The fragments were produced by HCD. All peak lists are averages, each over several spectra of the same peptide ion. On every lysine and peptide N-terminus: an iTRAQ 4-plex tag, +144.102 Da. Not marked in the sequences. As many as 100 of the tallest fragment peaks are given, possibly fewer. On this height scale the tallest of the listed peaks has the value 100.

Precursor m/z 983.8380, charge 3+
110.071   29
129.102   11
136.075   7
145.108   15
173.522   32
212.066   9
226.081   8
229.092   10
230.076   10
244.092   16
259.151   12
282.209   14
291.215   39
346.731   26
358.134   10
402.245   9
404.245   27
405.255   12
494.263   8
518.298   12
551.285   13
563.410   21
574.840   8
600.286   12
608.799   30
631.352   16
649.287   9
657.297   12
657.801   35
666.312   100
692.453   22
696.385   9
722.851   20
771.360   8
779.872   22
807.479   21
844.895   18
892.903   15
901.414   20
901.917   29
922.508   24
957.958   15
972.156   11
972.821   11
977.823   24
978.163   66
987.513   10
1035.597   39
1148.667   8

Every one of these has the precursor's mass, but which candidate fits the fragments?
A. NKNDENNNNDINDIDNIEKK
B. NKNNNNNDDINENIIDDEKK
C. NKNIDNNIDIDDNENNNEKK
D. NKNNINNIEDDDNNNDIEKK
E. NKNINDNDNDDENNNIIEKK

It's B: NKNNNNNDDINENIIDDEKK. Count of matched b and y ions: 7 for A, 23 for B, 9 for C, 9 for D and 10 for E.

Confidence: 99%
Ion assignments: b9++ 666.312, precursor-NH3+++ 978.163, y6 1035.597, y1 291.215, b9-NH3++ 657.801, b8++ 608.799, b13++ iso1 901.917, y4++ 404.245, y3++ 346.731, precursor-H2O+++ 977.823, y5 922.508, b11++ 779.872, y3 692.453, y2 563.410, y4 807.479, b10++ 722.851, b13++ 901.414, int NE 244.092, cleaved tag 145.108, b14++ 957.958, b13-NH3++ 892.903, y2++ 282.209, b7++ 551.285, b1 259.151, b9-H2O++ 657.297, y6++ 518.298, b8-NH3++ 600.286, int ND 230.076, int NN 229.092, b6 987.513, int NEN 358.134, y9++ 696.385, int EK 402.245, b6++ 494.263, y7++ 574.840, int NE-H2O 226.081, b11-NH3++ 771.360, y7 1148.667